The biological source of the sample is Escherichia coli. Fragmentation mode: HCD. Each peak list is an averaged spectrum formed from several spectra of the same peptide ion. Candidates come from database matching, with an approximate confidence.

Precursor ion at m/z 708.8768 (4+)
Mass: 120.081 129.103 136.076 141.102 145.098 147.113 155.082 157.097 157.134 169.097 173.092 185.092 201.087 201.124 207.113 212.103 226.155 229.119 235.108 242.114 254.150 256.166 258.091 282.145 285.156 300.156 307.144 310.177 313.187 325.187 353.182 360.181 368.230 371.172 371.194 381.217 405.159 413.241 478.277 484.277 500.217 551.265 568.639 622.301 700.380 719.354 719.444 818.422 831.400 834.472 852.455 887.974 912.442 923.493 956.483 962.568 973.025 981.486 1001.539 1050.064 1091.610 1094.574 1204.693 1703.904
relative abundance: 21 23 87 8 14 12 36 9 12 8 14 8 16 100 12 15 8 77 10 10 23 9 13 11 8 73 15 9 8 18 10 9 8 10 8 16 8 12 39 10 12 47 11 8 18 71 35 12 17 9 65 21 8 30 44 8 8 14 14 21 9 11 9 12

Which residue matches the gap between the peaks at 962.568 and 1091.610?
A difference of 129.042 is observed; it matches glutamate (E), residue mass 129.043.

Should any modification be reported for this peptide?
Yes, modified as follows: carbamidomethylation on C14.

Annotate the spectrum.
147.113 y_1, 310.177 y_2, 381.217 y_3, 719.444 y_6, 834.472 y_7, 962.568 y_8, 1091.610 y_9, 1204.693 y_10, 1703.904 y_14, 852.455 y_14²⁺, 568.639 y_14³⁺, 887.974 y_15²⁺, 923.493 y_16²⁺, 973.025 y_17²⁺, 1001.539 y_18²⁺, 1050.064 y_19²⁺, 700.380 y_19³⁺, 229.119 b_2, 300.156 b_3, 413.241 b_4, 484.277 b_5, 129.103 y_1-H2O, 282.145 b_3-H2O, 201.124 a_2, 141.102 AP-CO internal, 155.082 PG internal, 157.097 GV internal, 169.097 AP internal, 185.092 SP internal, 207.113 AY-CO internal, 235.108 AY internal, 242.114 SPG internal, 254.150 PGV internal, 256.166 ALA internal, 258.091 PC[+57.0215] internal, 325.187 PGVA internal, 371.172 PC[+57.0215]L internal, 500.217 PC[+57.0215]LE internal, 136.076 immonium Y

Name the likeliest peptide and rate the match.
DLALAYSPGVAAPC[+57.0215]LEIEKDPLKAYK (high)